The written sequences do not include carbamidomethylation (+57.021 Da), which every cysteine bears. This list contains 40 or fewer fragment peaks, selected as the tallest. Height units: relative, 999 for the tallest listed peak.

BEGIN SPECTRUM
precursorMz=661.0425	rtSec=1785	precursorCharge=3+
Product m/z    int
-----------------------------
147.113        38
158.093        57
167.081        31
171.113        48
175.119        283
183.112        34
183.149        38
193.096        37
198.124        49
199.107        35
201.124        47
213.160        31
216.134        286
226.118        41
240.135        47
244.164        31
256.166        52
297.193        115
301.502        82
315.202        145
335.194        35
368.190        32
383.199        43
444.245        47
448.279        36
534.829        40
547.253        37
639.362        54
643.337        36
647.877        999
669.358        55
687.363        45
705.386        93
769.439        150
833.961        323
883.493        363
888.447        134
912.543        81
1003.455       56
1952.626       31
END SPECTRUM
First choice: SKVEKDPERPEIVVTVR
P(correct): 0.99
Modifications: none; Share of listed intensity explained: 79%; Cleavages seen: 8 of 16; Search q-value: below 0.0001; Organism: Streptomyces peucetius; Observed mass: 1980.106 Da
Assignments: {"175.119": "y1", "912.543": "y8", "534.829": "y9++", "647.877": "y11++", "705.386": "y12++", "769.439": "y13++", "833.961": "y14++", "883.493": "y15++", "216.134": "b2", "315.202": "b3", "444.245": "b4", "687.363": "b6", "158.093": "y1-NH3", "639.362": "y11-NH3++", "198.124": "b2-H2O", "199.107": "b2-NH3", "297.193": "b3-H2O", "669.358": "b6-H2O", "183.112": "int. VT-H2O", "201.124": "int. VT", "213.160": "int. IV"}

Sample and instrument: This one is from Streptomyces peucetius subsp. caesius. Proteolysis: trypsin. The measurements used Q Exactive HF as the mass spectrometer and HCD for fragmentation.